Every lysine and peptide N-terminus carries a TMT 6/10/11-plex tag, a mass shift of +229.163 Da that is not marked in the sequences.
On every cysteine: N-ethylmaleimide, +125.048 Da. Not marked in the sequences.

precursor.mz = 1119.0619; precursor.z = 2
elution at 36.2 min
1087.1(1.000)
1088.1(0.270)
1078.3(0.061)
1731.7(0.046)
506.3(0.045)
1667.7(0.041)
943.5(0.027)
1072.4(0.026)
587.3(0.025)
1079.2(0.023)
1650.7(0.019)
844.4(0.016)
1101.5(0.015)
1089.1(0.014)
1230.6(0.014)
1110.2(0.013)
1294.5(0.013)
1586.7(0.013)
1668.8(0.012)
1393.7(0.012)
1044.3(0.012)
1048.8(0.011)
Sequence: FEPSSQM[+15.9949]IEVQEGQNLR
Conf.: fairly high, 90%
Also possible: none
Modifications: oxidation on M7
Elemental formula: C92[13C]4H154N25[15N]O33S
Mass error: +4.3 ppm
Bonds covered: 5 of 16
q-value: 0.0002
Source protein: BOS complex subunit NOMO1 (Nomo1, Q6GQT9)
Protein's organism: Mus musculus
Measured neutral mass: 2236.109 Da
Identified fragments: 506.3 -> b2, 587.3 -> y5, 844.4 -> y7, 943.5 -> y8, 1072.4 -> y9, 1294.5 -> b9, 1393.7 -> b10, 1650.7 -> b12, 1731.7 -> y15

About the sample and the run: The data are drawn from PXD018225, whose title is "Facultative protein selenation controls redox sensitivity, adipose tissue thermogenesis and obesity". Sample origin: Mus musculus. Proteins were proteolysed with trypsin. Measured on LTQ Orbitrap Velos (CID). MS2 resolution: low (0.5 m/z tolerance).